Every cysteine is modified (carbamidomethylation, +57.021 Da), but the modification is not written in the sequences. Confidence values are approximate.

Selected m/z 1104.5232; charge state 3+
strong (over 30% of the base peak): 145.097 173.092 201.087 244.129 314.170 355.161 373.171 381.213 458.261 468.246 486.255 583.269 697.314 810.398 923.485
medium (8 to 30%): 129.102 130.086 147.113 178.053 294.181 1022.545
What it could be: {"TAAELPSPGSTSQSLSGVDDCTQVLLNSDSFK": 0.90}
Modifications: only the fixed ones
Elemental formula: C138H223N37O55S
Calculated mass: 3310.5511 Da
Precursor mass error: -1.0 ppm
Explained intensity: 97%
Cleavages seen: 12 of 31
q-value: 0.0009
Peak annotations:
129.102,y1-H2O
130.086,y1-NH3
145.097,a2
147.113,y1
173.092,b2
201.087,internal AE
244.129,b3
294.181,y2
314.170,internal AEL
355.161,b4-H2O
373.171,b4
381.213,y3
458.261,a5
468.246,b5-H2O
486.255,b5
583.269,y5
697.314,y6
810.398,y7
923.485,y8
1022.545,y9

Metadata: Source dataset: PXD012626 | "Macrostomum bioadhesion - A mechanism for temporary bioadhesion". The material is from Macrostomum lignano. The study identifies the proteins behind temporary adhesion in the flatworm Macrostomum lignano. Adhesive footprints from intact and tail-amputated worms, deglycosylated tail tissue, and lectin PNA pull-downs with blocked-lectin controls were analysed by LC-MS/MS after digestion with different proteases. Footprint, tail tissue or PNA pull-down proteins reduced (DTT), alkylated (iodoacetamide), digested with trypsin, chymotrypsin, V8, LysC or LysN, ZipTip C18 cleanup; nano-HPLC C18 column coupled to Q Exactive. Conditions of this sample: strain: DV1; material: adhesive footprints. Proteins were subjected to digestion with trypsin. Instrument = Q Exactive; fragmentation = HCD.